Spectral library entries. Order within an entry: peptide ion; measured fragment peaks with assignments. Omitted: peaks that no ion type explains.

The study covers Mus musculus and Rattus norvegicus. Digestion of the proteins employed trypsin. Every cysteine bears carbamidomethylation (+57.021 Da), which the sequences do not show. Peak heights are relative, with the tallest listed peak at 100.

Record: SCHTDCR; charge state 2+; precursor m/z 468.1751
[110.071,52] [immonium H]
[175.118,10] [y1]
[239.115,9] [internal HT]
[248.069,10] [b2]
[276.108,10] [y4++]
[318.121,7] [y2-NH3]
[335.148,100] [y2]
[335.639,30] [y5-H2O++]
[344.645,39] [y5++]
[385.125,9] [b3]
[415.658,10] [y6-H2O++]
[450.177,11] [y3]
[551.220,49] [y4]
[601.193,9] [b5]
[688.284,54] [y5]
Probability correct: 99%

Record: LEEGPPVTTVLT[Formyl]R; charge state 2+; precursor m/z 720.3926
[102.055,5] [immonium E]
[127.086,9] [internal GP-CO]
[155.080,8] [internal GP]
[169.132,3] [internal PV-CO]
[175.118,5] [y1]
[187.070,3] [internal EG]
[197.127,5] [internal PV]
[215.139,45] [a2]
[241.080,2] [internal EE-H2O]
[243.133,51] [b2]
[252.134,2] [internal GPP]
[259.092,3] [internal EE]
[266.113,5] [internal EGP-H2O]
[284.121,3] [internal EGP]
[294.178,3] [internal PPV]
[298.100,3] [internal EEG-H2O]
[304.161,4] [y2]
[316.113,4] [internal EEG]
[354.164,2] [b3-H2O]
[372.175,4] [b3]
[401.206,2] [a4]
[417.242,6] [y3]
[429.195,3] [b4]
[457.768,10] [y8++]
[506.294,100] [y9++]
[516.309,5] [y4]
[534.799,2] [y10++]
[617.358,11] [y5]
[711.381,2] [parent-H2O++]
[718.406,40] [y6]
[817.473,10] [y7]
[896.517,3] [y8-H2O]
[914.526,59] [y8]
[1011.580,40] [y9]
[1068.601,52] [y10]
[1179.632,5] [y11-H2O]
[1197.644,36] [y11]
[1326.688,3] [y12]
Probability correct: 90%